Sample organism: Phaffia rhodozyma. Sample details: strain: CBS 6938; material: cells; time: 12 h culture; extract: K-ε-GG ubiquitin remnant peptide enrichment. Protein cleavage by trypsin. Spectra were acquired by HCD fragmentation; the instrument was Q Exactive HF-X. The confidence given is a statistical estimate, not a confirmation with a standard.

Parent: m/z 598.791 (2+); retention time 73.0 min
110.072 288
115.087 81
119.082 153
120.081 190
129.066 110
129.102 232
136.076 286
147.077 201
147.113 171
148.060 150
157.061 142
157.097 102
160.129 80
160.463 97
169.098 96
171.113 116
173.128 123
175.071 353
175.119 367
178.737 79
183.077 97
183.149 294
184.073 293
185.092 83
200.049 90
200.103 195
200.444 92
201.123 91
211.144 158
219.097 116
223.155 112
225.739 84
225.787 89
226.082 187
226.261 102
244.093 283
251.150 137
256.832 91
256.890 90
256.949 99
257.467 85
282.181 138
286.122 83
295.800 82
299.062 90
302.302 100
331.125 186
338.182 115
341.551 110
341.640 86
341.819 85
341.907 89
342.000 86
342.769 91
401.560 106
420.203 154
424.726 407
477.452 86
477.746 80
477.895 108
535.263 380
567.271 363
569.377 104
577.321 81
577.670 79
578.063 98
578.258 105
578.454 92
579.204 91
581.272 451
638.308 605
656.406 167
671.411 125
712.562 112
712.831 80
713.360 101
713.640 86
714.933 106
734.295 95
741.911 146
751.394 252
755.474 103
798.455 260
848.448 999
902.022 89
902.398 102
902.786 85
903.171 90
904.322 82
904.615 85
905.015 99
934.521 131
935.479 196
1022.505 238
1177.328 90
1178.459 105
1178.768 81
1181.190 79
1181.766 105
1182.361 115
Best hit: SSSSPLAFMNR
Reliability: high
Monoisotopic mass: 1195.5656 Da
Matched intensity: 33%
Protein: Predicted membrane protein (A0A0F7STS9)
Protein positions: 61-71
Taxon: Phaffia rhodozyma
Order not fixed by the main ion series: M9-N10
Interpreted peaks: 175.12 -> y1, 420.20 -> y3, 567.27 -> y4, 638.31 -> y5, 751.39 -> y6, 848.45 -> y7, 424.73 -> y7++, 935.48 -> y8, 1022.51 -> y9, 175.07 -> b2, 157.06 -> b2-H2O, 244.09 -> b3-H2O, 331.13 -> b4-H2O, 147.08 -> a2, 282.18 -> int(PLA), 120.08 -> imm F